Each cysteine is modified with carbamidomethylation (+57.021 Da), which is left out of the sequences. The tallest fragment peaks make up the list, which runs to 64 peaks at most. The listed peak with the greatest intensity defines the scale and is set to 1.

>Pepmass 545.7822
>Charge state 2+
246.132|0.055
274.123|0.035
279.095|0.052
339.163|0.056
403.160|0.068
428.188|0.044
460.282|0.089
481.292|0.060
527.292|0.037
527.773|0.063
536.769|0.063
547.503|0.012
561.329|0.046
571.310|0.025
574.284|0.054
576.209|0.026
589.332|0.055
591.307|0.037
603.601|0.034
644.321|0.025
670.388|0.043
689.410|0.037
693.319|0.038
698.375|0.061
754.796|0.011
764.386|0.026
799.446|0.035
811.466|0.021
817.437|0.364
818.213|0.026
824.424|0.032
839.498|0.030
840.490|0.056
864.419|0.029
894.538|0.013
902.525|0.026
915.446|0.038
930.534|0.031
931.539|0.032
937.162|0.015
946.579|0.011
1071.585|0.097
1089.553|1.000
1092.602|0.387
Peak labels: 274.123 = b(2) | 403.160 = b(3) | 460.282 = y(3) | 536.769 = precursor-H2O²⁺ | 571.310 = y(4)-H2O | 589.332 = y(4) | 670.388 = y(5)-H2O | 799.446 = y(6)-H2O | 817.437 = y(6) | 930.534 = y(7) | 931.539 = y(7) iso1
First choice: CLEVEK[+86.0368]AR
Probability correct: 0.90
Elemental formula: C45H79N13O16S; Monoisotopic mass: 1089.5488 Da; Intensity explained: 25%; Protein match: Cingulin-like protein 1 (Cgnl1, Q6AW69); Neutral mass: 1089.550 Da; Stretches of unproven order: K6-R8

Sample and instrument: Species sampled: Mus musculus. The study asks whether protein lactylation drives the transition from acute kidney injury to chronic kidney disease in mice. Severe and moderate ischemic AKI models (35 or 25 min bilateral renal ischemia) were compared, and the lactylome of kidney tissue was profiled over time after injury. The sample: material: kidney. The proteins had been digested by trypsin. Data acquired on timsTOF Pro. Fragment peaks have been charge-reduced to 1+ wherever their charge could be determined.